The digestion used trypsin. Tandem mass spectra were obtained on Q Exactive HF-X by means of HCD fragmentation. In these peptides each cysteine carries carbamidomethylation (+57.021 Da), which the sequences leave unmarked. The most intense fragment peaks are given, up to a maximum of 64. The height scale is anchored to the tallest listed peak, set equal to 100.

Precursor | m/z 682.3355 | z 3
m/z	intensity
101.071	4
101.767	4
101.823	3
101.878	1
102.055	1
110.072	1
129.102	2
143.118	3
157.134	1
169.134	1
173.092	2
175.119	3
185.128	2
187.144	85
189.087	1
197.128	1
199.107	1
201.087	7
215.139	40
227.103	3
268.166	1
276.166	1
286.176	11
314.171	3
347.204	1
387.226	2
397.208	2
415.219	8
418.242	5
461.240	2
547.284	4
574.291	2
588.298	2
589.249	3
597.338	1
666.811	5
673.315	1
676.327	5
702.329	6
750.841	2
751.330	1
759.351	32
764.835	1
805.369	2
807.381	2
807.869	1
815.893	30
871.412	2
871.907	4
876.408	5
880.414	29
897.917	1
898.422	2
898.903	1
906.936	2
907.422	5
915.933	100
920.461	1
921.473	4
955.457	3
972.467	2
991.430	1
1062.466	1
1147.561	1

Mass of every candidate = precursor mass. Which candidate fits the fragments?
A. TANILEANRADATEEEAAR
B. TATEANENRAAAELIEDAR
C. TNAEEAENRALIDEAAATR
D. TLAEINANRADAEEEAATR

Answer: D

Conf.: confident
Labelled peaks: 915.933 (y17(2+)), 187.144 (a2), 215.139 (b2), 759.351 (y14(2+)), 815.893 (y15(2+)), 880.414 (y16(2+)), 286.176 (b3), 415.219 (b4), 201.087 (internal AE), 702.329 (y13(2+)), 907.422 (y17-NH3(2+)), 676.327 (y6), 876.408 (y8), 418.242 (y4), 666.811 (y12(2+)), 547.284 (y5), 871.907 (y16-NH3(2+)), 175.119 (y1), 314.171 (internal LAE), 871.412 (y16-H2O(2+)), 807.381 (y15-NH3(2+)), 972.467 (y18(2+)), 397.208 (b4-H2O), 906.936 (y17-H2O(2+)), 173.092 (internal AT), 185.128 (internal LA), 387.226 (a4), 750.841 (y14-NH3(2+)), 805.369 (y7), 102.055 (imm. E), 347.204 (y3), 1062.466 (y10), 268.166 (b3-H2O), 991.430 (y9), 157.134 (internal LA-CO), 197.128 (b2-H2O), 276.166 (y2)